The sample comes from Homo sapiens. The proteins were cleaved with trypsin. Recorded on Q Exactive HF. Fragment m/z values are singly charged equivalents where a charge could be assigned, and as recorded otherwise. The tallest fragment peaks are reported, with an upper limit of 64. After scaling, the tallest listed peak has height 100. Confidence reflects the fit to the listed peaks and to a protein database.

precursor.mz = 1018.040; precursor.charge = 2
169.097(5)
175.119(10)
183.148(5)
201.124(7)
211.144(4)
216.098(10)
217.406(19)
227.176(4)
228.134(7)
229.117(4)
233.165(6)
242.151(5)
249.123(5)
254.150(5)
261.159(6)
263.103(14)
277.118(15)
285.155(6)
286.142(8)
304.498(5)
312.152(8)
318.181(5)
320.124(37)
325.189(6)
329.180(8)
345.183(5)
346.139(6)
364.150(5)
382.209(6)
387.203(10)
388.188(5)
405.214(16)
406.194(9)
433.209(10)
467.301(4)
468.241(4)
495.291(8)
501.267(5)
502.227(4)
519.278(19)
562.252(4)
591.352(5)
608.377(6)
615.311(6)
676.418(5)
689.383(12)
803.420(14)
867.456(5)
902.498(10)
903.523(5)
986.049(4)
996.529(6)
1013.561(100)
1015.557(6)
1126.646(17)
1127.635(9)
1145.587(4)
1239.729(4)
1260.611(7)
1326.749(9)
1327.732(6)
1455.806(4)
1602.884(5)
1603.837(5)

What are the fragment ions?
406.194 y4, 519.278 y5 +L, 689.383 y7 +GL, 803.420 y8 +N, 1013.561 y10 +PI, 1126.646 y11 +L, 1239.729 y12 +L, 1326.749 y13 +S, 1455.806 y14 +E, 1602.884 y15 +F, 263.103 b2 +FD, 320.124 b3 +G, 433.209 b4 +I, 388.188 y4-H2O, 501.267 y5-H2O, 996.529 y10-NH3, 405.214 a4, 183.148 int(LP-CO), 201.124 int(SL), 211.144 int(LP), 227.176 int(LL), 228.134 int(IN), 233.165 int(IF-CO), 249.123 int(FE-CO), 261.159 int(IF), 277.118 int(FE), 285.155 int(ING), 286.142 int(DGI), 318.181 int(GIF), 325.189 int(PIN), 346.139 int(FES-H2O), 364.150 int(FES), 382.209 int(PING), 495.291 int(PINGL), 608.377 int(PINGLL)

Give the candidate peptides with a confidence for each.
1. FDGIFESLLPINGLLSGDK (near certain)

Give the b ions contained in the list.
b2, b3 and b4.

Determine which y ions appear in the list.
y4, y5, y7, y8, y10, y11, y12, y13, y14 and y15.